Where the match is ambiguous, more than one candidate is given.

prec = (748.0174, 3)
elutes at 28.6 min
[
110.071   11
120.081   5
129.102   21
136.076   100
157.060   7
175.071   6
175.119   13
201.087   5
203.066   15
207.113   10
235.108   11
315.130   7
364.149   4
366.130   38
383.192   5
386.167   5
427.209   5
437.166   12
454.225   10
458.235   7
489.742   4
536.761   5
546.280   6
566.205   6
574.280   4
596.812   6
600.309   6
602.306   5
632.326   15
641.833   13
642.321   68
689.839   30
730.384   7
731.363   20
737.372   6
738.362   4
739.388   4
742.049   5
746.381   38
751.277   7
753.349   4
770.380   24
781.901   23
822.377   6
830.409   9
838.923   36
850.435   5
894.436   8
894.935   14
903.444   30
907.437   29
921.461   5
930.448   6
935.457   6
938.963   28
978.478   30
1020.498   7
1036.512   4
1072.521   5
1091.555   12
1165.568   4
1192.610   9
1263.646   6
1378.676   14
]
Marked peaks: y1 +R = 175.119, y4 +PGE = 458.235, y6 +PS = 642.321, y7 +Q = 770.380, y8 +H = 907.437, y8(2+) = 454.225, y9 +A = 978.478, y9(2+) = 489.742, y10 +I = 1091.555, y10(2+) = 546.280, y11 +T = 1192.610, y11(2+) = 596.812, y12 +A = 1263.646, y12(2+) = 632.326, y13 +D = 1378.676, y13(2+) = 689.839, y14(2+) +I = 746.381, y15(2+) +A = 781.901, y16(2+) +N = 838.923, y17(2+) +E = 903.444, y18(2+) +A = 938.963, y19(2+) +Y = 1020.498, b2 +SD = 203.066, b3 +Y = 366.130, b4 +A = 437.166, b5 +E = 566.205, y7-NH3 = 753.349, y14-H2O(2+) = 737.372, y16-NH3(2+) = 830.409, y17-H2O(2+) = 894.436, y17-NH3(2+) = 894.935, y18-NH3(2+) = 930.448, a2 = 175.071, int(AE) = 201.087, int(YA-CO) = 207.113, int(YA) = 235.108, int(AEN) = 315.130, int(YAE) = 364.149, int(AENA) = 386.167, H immonium = 110.071, Y immonium = 136.076
Call: SDYAENAIDATIAHQPSPGER
Confidence: 99%
Alternative assignments: none found
PTMs: none | Elemental formula: C94H144N28O36 | Taxon: Akkermansia muciniphila

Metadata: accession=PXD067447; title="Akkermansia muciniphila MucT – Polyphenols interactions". Organism(s): Akkermansia muciniphila ATCC BAA-835. Conditions of this sample: strain: MucT (ATCC BAA-835); material: cells; medium: basal medium; treatment: vehicle control; time: 21 h. Digestion was done with trypsin. Instrument: Orbitrap Exploris 480, HCD.